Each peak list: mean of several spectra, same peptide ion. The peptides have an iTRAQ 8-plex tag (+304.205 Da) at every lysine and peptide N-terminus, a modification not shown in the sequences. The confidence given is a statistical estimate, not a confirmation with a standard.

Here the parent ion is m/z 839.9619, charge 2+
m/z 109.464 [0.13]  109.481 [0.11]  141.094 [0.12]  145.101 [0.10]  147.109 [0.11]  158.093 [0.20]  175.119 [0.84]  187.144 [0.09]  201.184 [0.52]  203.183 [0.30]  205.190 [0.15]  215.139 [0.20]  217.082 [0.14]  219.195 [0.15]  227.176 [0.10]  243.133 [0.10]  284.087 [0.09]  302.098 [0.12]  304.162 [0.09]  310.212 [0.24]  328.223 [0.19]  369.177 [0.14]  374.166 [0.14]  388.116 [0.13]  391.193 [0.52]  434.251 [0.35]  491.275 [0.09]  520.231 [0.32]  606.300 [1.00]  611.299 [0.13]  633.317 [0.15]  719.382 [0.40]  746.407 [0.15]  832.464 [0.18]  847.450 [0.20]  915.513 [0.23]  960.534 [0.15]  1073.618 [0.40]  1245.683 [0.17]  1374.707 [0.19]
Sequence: EGDILTLLESER (0.99)
Modified residues: only the fixed ones | Chemical formula: C65[13C]7H123N18[15N]O26 | Calculated mass: 1677.9092 Da | Cleavages seen: 11 of 11 | From protein: Small ribosomal subunit protein eS28z/eS28y (RPS28A, Q9SR73) | Location: 47-58
Explained peaks: 158.093 (y1-NH3) | 175.119 (y1) | 187.144 (int(LT-CO)) | 215.139 (int(LT)) | 217.082 (int(ES)) | 227.176 (int(IL)) | 243.133 (int(LE)) | 304.162 (y2) | 310.212 (int(ILT-H2O)) | 328.223 (int(ILT)) | 374.166 (y3-NH3) | 391.193 (y3) | 434.251 (b1) | 491.275 (b2) | 520.231 (y4) | 606.300 (b3) | 633.317 (y5) | 719.382 (b4) | 746.407 (y6) | 832.464 (b5) | 847.450 (y7) | 915.513 (b6-H2O) | 960.534 (y8) | 1073.618 (y9) | 1245.683 (y11)

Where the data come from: Organism: Arabidopsis thaliana. Fragmentation used: HCD.